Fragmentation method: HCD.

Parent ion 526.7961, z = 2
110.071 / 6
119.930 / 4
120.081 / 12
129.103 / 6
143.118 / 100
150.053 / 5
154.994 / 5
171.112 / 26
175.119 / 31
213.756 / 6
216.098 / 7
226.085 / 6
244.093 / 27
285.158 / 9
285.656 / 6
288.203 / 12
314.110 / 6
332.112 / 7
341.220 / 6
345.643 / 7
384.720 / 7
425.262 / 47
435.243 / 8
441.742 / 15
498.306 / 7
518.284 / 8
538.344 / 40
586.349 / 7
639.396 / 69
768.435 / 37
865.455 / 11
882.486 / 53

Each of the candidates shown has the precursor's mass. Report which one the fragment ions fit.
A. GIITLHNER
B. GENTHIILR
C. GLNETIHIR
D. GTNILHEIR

Option C, GLNETIHIR.

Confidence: very high, 99%
Peak assignments: y1 (175.119), y2 (288.203), y3 (425.262), y4 (538.344), y5 (639.396), y6 (768.435), y6^2 (384.720), y7 (882.486), y7^2 (441.742), b2 (171.112), b3 (285.158), y7-NH3 (865.455), a2 (143.118), parent-NH3^2 (518.284), NE-CO internal (216.098), NE internal (244.093), immonium H (110.071)